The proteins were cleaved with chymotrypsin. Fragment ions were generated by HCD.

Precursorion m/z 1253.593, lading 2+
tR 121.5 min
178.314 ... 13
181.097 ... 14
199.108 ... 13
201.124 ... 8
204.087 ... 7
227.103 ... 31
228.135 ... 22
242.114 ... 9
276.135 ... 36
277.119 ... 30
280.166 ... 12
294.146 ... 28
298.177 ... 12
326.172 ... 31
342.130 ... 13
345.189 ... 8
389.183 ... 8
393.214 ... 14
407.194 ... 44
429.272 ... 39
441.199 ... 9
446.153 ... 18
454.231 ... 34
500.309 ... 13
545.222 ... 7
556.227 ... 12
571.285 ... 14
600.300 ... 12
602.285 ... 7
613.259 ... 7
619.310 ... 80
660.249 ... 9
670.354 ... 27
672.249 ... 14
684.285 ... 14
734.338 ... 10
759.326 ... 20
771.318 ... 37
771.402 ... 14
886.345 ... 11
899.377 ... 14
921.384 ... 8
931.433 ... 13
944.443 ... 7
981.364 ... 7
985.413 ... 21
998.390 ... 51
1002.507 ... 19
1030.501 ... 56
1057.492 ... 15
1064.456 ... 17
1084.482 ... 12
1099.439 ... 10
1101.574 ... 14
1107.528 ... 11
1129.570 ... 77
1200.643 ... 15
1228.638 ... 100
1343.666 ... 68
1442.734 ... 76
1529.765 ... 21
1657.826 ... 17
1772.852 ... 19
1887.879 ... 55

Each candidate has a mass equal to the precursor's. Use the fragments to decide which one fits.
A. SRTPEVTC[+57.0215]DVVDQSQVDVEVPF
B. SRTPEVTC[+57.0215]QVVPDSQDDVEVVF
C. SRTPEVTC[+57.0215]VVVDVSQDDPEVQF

Final answer: C, SRTPEVTC[+57.0215]VVVDVSQDDPEVQF.

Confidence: 99%
Fragment matches: y2 +QF at 294.146; y3 +V at 393.214; y5 +PE at 619.310; y6 +D at 734.338; y9 +SQD at 1064.456; b3 +SRT at 345.189; b5 +PE at 571.285; b6 +V at 670.354; b7 +T at 771.402; b8 +C[+57.0215] at 931.433; b9 +V at 1030.501; b10 +V at 1129.570; b11 +V at 1228.638; b12 +D at 1343.666; b13 +V at 1442.734; b14 +S at 1529.765; b15 +Q at 1657.826; b16 +D at 1772.852; b17 +D at 1887.879; b17 2+ at 944.443; b19 2+ +PE at 1057.492; y2-H2O at 276.135; y2-NH3 at 277.119; y5-NH3 at 602.285; a9 at 1002.507; a10 at 1101.574; a11 at 1200.643; int(TP-H2O) at 181.097; int(TP) at 199.108; int(VT) at 201.124; int(PE) at 227.103; int(VQ) at 228.135; int(PEV) at 326.172; int(DPE) at 342.130; int(DPEV) at 441.199; int(SQDD) at 446.153; int(PEVQ) at 454.231